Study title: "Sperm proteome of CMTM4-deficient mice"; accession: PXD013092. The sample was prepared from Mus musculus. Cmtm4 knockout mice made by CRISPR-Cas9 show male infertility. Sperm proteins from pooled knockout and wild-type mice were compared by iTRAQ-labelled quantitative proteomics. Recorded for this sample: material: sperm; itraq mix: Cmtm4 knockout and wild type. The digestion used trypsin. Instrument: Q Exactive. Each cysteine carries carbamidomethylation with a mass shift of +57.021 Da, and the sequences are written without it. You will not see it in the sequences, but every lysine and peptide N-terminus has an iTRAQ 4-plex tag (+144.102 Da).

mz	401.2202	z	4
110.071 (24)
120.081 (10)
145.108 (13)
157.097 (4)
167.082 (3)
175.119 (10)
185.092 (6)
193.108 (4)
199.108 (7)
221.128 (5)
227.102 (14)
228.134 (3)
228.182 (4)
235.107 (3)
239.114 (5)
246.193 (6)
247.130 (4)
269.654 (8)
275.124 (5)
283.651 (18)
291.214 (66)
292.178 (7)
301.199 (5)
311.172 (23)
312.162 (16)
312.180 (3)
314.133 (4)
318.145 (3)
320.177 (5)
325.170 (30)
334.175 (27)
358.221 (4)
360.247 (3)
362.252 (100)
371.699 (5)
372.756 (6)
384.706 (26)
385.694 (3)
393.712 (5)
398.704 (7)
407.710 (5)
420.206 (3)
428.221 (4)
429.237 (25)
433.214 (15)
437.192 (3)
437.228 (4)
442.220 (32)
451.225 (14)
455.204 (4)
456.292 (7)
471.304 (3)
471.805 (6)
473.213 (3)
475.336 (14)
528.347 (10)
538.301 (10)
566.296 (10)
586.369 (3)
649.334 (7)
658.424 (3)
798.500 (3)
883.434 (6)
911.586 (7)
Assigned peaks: 110.07 imm. H | 120.08 imm. F | 145.11 intact tag | 157.10 internal SP-CO | 167.08 internal SP-H2O | 185.09 internal SP | 199.11 internal PE-CO | 227.10 internal PE | 235.11 internal FS | 239.11 internal HT | 247.13 internal HH-CO | 275.12 internal HH | 283.65 b3^2 | 291.21 y1 | 292.18 b1 | 314.13 internal SPE | 325.17 b4-H2O^2 | 334.18 b4^2 | 362.25 y2 | 398.70 b5-H2O^2 | 407.71 b5^2 | 429.24 b2 | 442.22 b6-H2O^2 | 451.23 b6^2 | 473.21 internal HTFS | 475.34 y3 | 538.30 a3 | 566.30 b3 | 586.37 y4-H2O | 649.33 b4-H2O | 883.43 b6-H2O
Top hit: FHHTFSPEIAK [99%]
Formula: C70[13C]6H112N18[15N]2O18; Monoisotopic mass: 1600.8605 Da; Intensity explained: 69%; Protein match: Protein disulfide-isomerase A4 (Pdia4, P08003); Protein positions: 329-339; Observed mass: 1600.852 Da; Order not fixed by the main ion series: P7-E8